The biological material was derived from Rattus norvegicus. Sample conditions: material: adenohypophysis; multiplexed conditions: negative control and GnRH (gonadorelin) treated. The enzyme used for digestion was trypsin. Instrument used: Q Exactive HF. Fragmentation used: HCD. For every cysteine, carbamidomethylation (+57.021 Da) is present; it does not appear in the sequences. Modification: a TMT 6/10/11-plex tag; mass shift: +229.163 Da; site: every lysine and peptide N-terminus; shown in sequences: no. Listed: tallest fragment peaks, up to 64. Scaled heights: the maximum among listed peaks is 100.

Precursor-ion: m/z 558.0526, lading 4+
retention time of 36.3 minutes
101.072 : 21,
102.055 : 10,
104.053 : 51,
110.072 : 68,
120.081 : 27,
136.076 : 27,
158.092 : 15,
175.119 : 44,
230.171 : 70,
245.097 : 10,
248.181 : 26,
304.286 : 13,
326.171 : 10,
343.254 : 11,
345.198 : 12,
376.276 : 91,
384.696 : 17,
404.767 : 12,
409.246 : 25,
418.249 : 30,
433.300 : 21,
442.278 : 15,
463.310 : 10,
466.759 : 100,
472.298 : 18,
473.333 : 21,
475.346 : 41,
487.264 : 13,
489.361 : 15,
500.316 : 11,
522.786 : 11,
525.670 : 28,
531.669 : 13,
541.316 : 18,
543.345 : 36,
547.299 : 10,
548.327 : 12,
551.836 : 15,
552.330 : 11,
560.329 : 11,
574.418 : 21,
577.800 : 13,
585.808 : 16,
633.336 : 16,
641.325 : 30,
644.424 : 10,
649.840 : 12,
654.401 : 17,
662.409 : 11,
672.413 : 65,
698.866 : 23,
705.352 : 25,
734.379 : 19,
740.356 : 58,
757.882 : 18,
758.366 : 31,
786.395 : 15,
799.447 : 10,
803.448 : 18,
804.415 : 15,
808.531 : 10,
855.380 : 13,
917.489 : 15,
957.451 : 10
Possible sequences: {"EISIMQQCDSPHVVK": "99%"}
Modified residues: only the fixed ones
Precursor mass error: +5.1 ppm
Protein: non-specific serine/threonine protein kinase (Stk4, A0A8I5Y708)
Residues the ladder does not order: E1-I2, S3-I4, C8-S10, P11-H12
What each peak is:
m/z 101.072: immonium Q
m/z 102.055: immonium E
m/z 104.053: immonium M
m/z 110.072: immonium H
m/z 230.171: tag ion
m/z 376.276: y1
m/z 404.767: y5^2
m/z 472.298: b2
m/z 475.346: y2
m/z 541.316: b3-H2O
m/z 574.418: y3
m/z 585.808: y8^2
m/z 641.325: y9-NH3^2
m/z 644.424: a4
m/z 649.840: y9^2
m/z 654.401: b4-H2O
m/z 672.413: b4
m/z 705.352: y10-NH3^2
m/z 803.448: b5
m/z 808.531: y5